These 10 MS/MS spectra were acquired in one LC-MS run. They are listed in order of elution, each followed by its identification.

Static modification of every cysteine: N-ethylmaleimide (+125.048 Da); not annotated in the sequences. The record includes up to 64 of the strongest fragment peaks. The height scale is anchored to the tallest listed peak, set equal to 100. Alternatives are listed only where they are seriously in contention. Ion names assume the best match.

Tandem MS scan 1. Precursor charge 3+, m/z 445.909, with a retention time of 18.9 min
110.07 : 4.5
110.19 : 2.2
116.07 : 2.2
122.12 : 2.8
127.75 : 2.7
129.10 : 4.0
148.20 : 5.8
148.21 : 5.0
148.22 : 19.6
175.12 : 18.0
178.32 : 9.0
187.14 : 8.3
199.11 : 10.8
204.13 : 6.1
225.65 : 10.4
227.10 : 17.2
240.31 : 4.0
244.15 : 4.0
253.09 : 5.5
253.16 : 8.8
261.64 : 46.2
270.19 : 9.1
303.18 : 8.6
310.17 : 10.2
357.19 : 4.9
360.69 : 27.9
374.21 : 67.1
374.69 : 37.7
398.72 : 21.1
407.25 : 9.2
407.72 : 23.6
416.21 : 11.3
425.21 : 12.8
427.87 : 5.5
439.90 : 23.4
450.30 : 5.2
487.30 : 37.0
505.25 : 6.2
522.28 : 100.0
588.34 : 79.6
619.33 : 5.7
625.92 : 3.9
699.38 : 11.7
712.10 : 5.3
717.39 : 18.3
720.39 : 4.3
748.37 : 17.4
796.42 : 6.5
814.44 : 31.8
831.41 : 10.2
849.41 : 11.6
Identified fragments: {"y1": 175.12, "y2": 303.18, "y3": 374.21, "y4": 487.30, "y4 2+": 244.15, "y5": 588.34, "y6": 717.39, "y7": 814.44, "y7 2+": 407.72, "b2": 270.19, "b3": 407.25, "b3 2+": 204.13, "b4": 522.28, "b4 2+": 261.64, "b5": 619.33, "b5 2+": 310.17, "b6": 748.37, "b6 2+": 374.69, "b7": 849.41, "b7 2+": 425.21, "y3-NH3": 357.19, "y6-H2O": 699.38, "y7-H2O": 796.42, "y7-H2O 2+": 398.72, "b2-NH3": 253.16, "b4-NH3": 505.25, "b7-H2O": 831.41, "b7-H2O 2+": 416.21, "prec-H2O 3+": 439.90, "internal PE-CO": 199.11, "internal PE": 227.10, "internal HD": 253.09, "imm H": 110.07}
Best hit: LRHDPETIAQR
Confidence in the match: 0.99
Monoisotopic mass: 1334.7055 Da
Bonds covered: 9 of 10
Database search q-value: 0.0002

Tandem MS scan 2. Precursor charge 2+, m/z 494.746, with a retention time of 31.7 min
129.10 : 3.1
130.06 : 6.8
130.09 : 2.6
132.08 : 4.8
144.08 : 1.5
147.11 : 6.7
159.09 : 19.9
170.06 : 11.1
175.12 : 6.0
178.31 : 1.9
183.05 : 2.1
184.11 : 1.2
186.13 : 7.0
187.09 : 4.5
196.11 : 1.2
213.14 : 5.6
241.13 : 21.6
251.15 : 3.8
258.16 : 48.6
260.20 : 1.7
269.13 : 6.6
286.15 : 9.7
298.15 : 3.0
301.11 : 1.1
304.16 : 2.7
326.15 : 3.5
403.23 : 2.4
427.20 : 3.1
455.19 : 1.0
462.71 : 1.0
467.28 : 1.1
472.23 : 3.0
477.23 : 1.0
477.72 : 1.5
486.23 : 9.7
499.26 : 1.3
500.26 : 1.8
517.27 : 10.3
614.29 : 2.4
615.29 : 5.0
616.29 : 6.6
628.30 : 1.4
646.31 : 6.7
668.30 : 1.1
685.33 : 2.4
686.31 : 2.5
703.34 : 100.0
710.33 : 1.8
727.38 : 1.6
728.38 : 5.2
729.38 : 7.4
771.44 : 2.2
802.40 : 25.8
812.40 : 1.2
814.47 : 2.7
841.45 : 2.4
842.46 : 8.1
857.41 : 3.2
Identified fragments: {"y1": 175.12, "y2": 304.16, "y3": 403.23, "y4": 517.27, "y5": 646.31, "y6": 703.34, "y7": 802.40, "b2": 286.15, "b6": 685.33, "y4-H2O": 499.26, "y5-H2O": 628.30, "y6-NH3": 686.31, "b6-NH3": 668.30, "a2": 258.16, "prec-NH3 2+": 486.23, "internal GEN": 301.11, "imm W": 159.09}
Best hit: WVGENVER
Confidence in the match: 0.99
Monoisotopic mass: 987.4774 Da
Bonds covered: 7 of 7
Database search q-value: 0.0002

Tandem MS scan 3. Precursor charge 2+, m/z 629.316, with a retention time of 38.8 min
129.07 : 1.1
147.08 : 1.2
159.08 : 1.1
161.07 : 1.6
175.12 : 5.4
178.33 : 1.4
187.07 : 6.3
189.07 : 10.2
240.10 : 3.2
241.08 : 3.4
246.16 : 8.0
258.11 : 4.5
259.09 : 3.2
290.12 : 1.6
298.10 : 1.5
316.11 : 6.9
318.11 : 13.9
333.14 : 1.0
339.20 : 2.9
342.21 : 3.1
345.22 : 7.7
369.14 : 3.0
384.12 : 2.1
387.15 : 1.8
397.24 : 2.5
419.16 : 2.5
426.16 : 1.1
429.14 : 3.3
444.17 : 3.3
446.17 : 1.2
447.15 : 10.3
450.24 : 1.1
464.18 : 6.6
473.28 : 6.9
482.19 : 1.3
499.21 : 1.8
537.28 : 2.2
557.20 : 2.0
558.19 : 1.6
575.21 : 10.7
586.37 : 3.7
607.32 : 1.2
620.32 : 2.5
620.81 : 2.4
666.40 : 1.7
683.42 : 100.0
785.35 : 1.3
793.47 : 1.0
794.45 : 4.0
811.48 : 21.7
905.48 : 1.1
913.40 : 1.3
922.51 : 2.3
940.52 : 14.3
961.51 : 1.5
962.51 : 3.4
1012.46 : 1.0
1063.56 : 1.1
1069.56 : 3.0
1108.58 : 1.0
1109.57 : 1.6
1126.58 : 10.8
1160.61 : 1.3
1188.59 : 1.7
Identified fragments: {"y1": 175.12, "y2": 246.16, "y3": 345.22, "y4": 473.28, "y5": 586.37, "y6": 683.42, "y6 2+": 342.21, "y7": 811.48, "y8": 940.52, "y9": 1069.56, "y10": 1126.58, "b2": 189.07, "b3": 318.11, "b4": 447.15, "b5": 575.21, "b7": 785.35, "b8": 913.40, "y6-NH3": 666.40, "y7-NH3": 794.45, "y8-H2O": 922.51, "y10-H2O": 1108.58, "b4-H2O": 429.14, "b5-H2O": 557.20, "a2": 161.07, "a3": 290.12, "a4": 419.16, "prec-H2O 2+": 620.32, "prec-NH3 2+": 620.81, "internal GE-CO": 159.08, "internal GE": 187.07, "internal EQ-H2O": 240.10, "internal EE-H2O": 241.08, "internal EQ": 258.11, "internal EE": 259.09, "internal GEE-H2O": 298.10, "internal GEE": 316.11, "internal QPL": 339.20, "internal EEQ-H2O": 369.14, "internal EEQ": 387.15, "internal GEEQ": 444.17}
Best hit: MGEEQPLQVAR
Confidence in the match: 0.99
Monoisotopic mass: 1256.6183 Da
Bonds covered: 10 of 10
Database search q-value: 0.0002

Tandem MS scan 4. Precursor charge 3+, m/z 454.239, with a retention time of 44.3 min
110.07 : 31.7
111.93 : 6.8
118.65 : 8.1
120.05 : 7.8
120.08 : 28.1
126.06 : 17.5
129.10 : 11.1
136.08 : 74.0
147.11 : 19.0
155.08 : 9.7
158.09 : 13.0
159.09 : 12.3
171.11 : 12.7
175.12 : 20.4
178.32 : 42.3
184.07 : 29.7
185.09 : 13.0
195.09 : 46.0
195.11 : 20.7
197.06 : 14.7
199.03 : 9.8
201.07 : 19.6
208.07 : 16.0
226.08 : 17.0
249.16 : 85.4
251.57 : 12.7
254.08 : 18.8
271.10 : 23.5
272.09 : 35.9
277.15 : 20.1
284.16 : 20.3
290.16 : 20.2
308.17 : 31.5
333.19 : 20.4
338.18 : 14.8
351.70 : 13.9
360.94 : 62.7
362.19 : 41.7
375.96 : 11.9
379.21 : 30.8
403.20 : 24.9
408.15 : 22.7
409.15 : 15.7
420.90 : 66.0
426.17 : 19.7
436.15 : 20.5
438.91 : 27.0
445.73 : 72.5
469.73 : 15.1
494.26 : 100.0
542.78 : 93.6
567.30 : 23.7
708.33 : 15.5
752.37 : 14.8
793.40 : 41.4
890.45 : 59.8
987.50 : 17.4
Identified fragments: {"y1": 147.11, "y2": 333.19, "y4": 567.30, "y4 2+": 284.16, "y6": 793.40, "y7": 890.45, "y7 2+": 445.73, "y8": 987.50, "y8 2+": 494.26, "y9 2+": 542.78, "y9 3+": 362.19, "b2": 277.15, "y1-H2O": 129.10, "a2": 249.16, "internal PP": 195.11, "imm H": 110.07, "imm Y": 136.08, "imm W": 159.09}
Best hit: IYPPPPEPHWK
Confidence in the match: 0.99
Monoisotopic mass: 1359.6976 Da
Bonds covered: 7 of 10
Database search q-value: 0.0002

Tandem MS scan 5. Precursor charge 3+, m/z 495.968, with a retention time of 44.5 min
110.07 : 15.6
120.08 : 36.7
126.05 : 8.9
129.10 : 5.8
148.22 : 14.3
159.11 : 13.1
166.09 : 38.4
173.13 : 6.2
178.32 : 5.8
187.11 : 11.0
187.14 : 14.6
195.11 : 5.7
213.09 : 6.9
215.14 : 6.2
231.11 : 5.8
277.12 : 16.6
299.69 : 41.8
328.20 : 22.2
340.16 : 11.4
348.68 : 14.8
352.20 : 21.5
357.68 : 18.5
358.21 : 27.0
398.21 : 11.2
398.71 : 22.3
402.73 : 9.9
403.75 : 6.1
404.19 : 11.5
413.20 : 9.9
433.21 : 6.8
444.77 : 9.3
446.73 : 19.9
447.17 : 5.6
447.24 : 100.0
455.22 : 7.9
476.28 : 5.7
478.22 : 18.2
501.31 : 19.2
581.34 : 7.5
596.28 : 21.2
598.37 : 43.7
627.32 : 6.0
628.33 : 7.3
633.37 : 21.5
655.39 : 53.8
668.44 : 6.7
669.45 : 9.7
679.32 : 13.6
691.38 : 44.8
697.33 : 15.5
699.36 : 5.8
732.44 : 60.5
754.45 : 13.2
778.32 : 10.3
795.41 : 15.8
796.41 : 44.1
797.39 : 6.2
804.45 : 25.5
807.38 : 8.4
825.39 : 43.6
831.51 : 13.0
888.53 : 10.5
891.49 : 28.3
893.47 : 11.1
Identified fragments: {"y5": 501.31, "y6": 598.37, "y6 2+": 299.69, "y7": 655.39, "y7 2+": 328.20, "y8": 754.45, "y13 2+": 581.34, "b7": 633.37, "b8": 732.44, "b9": 831.51, "b10": 888.53, "b10 2+": 444.77, "b8-NH3 2+": 358.21}
Best hit: KPVPPGGVVGPGGIVR
Confidence in the match: 0.90
Monoisotopic mass: 1484.8827 Da
Bonds covered: 6 of 15
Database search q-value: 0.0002

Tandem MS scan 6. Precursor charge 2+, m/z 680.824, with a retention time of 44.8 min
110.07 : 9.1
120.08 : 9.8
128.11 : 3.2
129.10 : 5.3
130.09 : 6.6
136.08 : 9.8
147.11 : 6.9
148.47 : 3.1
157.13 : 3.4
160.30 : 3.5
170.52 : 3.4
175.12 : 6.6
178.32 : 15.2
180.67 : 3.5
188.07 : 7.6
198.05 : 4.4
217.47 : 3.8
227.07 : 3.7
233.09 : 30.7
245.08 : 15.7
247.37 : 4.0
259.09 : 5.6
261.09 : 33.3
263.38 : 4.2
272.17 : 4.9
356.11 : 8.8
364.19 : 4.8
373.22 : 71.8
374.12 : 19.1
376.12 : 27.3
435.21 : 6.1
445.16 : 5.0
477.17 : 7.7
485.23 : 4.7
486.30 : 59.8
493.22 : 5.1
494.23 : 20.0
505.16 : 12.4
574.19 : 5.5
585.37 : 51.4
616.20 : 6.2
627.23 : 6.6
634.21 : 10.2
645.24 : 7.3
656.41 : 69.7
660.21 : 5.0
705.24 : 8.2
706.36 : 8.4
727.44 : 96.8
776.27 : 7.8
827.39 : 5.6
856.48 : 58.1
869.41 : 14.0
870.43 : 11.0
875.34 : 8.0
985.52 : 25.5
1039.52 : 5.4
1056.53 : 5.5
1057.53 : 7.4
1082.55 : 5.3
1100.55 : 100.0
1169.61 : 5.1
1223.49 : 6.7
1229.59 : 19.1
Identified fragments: {"y1": 175.12, "y3": 373.22, "y4": 486.30, "y5": 585.37, "y6": 656.41, "y7": 727.44, "y8": 856.48, "y9": 985.52, "y10": 1100.55, "y11": 1229.59, "b2": 261.09, "b3": 376.12, "b4": 505.16, "b5": 634.21, "b6": 705.24, "b7": 776.27, "b8": 875.34, "y10-H2O": 1082.55, "a2": 233.09, "a4": 477.17, "internal ED-H2O": 227.07, "internal ED": 245.08, "internal EE": 259.09, "internal EDE-H2O": 356.11, "internal EDE": 374.12}
Best hit: MEDEEAAVLPTR
Confidence in the match: 0.99
Monoisotopic mass: 1359.6340 Da
Bonds covered: 10 of 11
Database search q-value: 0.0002

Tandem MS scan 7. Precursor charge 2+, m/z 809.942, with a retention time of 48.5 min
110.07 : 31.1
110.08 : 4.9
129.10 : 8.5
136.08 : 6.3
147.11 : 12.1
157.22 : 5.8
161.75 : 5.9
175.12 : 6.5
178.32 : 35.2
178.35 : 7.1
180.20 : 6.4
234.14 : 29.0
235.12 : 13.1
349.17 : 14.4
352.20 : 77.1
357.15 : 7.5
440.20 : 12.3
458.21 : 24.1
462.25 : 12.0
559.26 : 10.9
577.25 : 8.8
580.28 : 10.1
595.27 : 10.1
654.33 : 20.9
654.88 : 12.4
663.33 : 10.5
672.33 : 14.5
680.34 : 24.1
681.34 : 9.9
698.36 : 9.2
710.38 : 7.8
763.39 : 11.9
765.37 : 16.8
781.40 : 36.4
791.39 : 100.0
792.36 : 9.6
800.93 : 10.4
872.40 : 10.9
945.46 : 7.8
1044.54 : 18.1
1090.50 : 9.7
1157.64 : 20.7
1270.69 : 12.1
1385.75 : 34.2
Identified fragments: {"y1": 147.11, "y2": 234.14, "y3": 349.17, "y4": 462.25, "b6": 680.34, "b9": 945.46, "b10": 1044.54, "b11": 1157.64, "b12": 1270.69, "b13": 1385.75, "y1-H2O": 129.10, "prec-H2O 2+": 800.93, "imm Y": 136.08}
Best hit: ASTTYRPPAVILDSK
Confidence in the match: 0.99
Monoisotopic mass: 1617.8726 Da
Bonds covered: 7 of 14
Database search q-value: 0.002

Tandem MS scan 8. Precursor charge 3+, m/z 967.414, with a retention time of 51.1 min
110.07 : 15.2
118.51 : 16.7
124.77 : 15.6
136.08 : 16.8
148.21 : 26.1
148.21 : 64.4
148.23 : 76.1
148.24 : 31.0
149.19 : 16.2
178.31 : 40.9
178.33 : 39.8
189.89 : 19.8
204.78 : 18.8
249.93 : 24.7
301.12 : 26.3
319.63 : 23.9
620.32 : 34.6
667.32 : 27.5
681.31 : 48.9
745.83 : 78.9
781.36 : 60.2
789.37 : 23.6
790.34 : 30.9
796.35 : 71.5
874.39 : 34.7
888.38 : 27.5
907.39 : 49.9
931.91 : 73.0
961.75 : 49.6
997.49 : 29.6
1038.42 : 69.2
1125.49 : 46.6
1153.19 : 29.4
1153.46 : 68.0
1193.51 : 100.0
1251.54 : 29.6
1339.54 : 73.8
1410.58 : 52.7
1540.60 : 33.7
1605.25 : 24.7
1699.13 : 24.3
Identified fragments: {"y5": 620.32, "y8": 907.39, "y9": 1038.42, "y10": 1153.46, "y11": 1339.54, "y12": 1410.58, "y15 2+": 888.38, "y21 2+": 1193.51, "b3": 301.12, "b11": 1125.49, "b13 2+": 681.31, "b14 2+": 745.83, "b15 2+": 781.36, "b16 2+": 874.39, "b17 2+": 931.91, "prec-NH3 3+": 961.75, "imm H": 110.07}
Best hit: GENVDPANRGDVHEAWDMGDDSQVMR
Confidence in the match: 0.90
Monoisotopic mass: 2899.2250 Da
Bonds covered: 10 of 25
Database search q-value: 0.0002

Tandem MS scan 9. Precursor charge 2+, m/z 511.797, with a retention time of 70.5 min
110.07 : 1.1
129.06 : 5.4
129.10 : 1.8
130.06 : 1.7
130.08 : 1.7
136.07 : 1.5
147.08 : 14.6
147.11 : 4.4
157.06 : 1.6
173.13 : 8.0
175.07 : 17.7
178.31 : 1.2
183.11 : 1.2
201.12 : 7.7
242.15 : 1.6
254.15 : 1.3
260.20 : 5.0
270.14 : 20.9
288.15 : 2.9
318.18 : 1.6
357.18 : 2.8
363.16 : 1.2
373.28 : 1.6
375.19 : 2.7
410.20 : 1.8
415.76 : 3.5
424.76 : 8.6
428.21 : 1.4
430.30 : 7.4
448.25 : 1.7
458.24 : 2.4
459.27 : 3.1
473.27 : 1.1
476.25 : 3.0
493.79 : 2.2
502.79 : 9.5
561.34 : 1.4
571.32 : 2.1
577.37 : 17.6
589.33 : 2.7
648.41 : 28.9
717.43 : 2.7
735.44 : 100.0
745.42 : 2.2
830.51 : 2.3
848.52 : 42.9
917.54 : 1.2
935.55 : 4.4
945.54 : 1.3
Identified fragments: {"y1": 147.11, "y2": 260.20, "y3": 373.28, "y4": 430.30, "y5": 577.37, "y6": 648.41, "y7": 735.44, "y8": 848.52, "y8 2+": 424.76, "y9": 935.55, "b2": 175.07, "b3": 288.15, "b4": 375.19, "y1-H2O": 129.10, "y1-NH3": 130.08, "y7-H2O": 717.43, "y8-H2O": 830.51, "y8-H2O 2+": 415.76, "y9-H2O": 917.54, "y9-H2O 2+": 459.27, "b2-H2O": 157.06, "b3-H2O": 270.14, "b4-H2O": 357.18, "b5-H2O": 428.21, "a2": 147.08, "prec-H2O 2+": 502.79, "internal SL-CO": 173.13, "internal SL-H2O": 183.11, "internal SL": 201.12, "internal FGL": 318.18, "internal SAFG": 363.16}
Best hit: SSLSAFGLLK
Confidence in the match: 0.99
Monoisotopic mass: 1021.5808 Da
Bonds covered: 9 of 9
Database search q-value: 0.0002

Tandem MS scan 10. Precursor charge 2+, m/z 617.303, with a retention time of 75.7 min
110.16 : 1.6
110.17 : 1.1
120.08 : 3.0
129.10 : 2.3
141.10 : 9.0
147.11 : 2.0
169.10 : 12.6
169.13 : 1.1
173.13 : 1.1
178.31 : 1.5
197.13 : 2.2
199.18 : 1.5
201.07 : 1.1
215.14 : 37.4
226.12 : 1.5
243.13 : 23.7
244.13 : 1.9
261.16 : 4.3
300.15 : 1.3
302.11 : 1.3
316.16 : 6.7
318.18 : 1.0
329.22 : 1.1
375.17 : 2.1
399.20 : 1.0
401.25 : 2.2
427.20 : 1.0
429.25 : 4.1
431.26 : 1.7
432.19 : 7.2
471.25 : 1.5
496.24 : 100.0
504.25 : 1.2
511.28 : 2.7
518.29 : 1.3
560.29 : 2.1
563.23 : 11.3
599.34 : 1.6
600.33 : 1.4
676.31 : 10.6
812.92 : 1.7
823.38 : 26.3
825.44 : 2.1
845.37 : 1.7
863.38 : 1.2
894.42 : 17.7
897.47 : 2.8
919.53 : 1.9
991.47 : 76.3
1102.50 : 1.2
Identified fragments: {"y1": 147.11, "y2": 375.17, "y3": 432.19, "y4": 563.23, "y5": 676.31, "y6": 823.38, "y7": 894.42, "y8": 991.47, "y8 2+": 496.24, "b2": 243.13, "y1-H2O": 129.10, "y9-H2O": 1102.50, "a2": 215.14, "internal PA-CO": 141.10, "internal PA": 169.10, "internal PAF": 316.16, "internal PAFL": 429.25, "internal PAFLM": 560.29, "imm F": 120.08}
Best hit: LEPAFLMGCK
Confidence in the match: 0.99
Monoisotopic mass: 1232.5934 Da
Bonds covered: 8 of 9
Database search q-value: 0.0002

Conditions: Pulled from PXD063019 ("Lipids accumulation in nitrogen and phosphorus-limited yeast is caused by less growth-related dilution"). Organisms in this study: Yarrowia lipolytica and Rhodotorula toruloides. Experimental condition: strain: IFO0880; material: cells; method: label-free data-dependent acquisition, Orbitrap Fusion Lumos. Proteolytic enzyme: trypsin. Acquired with HCD fragmentation.